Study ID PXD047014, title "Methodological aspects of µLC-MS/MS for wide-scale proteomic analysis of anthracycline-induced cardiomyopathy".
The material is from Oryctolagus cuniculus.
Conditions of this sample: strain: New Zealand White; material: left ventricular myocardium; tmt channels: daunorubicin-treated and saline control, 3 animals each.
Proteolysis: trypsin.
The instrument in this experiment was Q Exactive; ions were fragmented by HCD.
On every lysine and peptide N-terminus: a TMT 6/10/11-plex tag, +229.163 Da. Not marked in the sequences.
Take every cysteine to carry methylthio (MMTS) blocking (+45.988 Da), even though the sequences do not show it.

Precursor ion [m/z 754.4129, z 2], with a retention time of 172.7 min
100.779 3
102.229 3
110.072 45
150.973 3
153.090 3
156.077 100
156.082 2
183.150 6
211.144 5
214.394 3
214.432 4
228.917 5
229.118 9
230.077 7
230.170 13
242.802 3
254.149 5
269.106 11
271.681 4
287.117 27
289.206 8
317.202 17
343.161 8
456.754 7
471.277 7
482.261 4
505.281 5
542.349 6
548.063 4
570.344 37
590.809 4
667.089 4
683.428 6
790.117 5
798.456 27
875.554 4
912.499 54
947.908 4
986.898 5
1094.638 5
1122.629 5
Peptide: SPGVIDNPLVMH
How sure: secure, 99%
Modifications: only the fixed ones; Chemical formula: C64[13C]4H111N16[15N]O19S; Calculated monoisotopic mass: 1506.8067 Da; Precursor error: +3.0 ppm; Share of listed intensity explained: 85%; Cleavages seen: 9 of 11; Observed mass: 1506.811 Da; Cleavage: one end was not made by the enzyme; Order taken from the database: P2-G3, P8-L9
Assigned peaks: y1 at 156.077, b7 at 912.499, Imm-H at 110.072, b4 at 570.344, b6 at 798.456, y2 at 287.117, b1 at 317.202, tag ion at 230.170, y2-H2O at 269.106, internal ID at 229.118, a1 at 289.206, internal IDN at 343.161, b3 at 471.277, internal DN at 230.077, b5 at 683.428, a4 at 542.349, internal PL-CO at 183.150, a9 at 1094.638, internal PL at 211.144, internal PGV at 254.149, b9 at 1122.629, internal PGVID at 482.261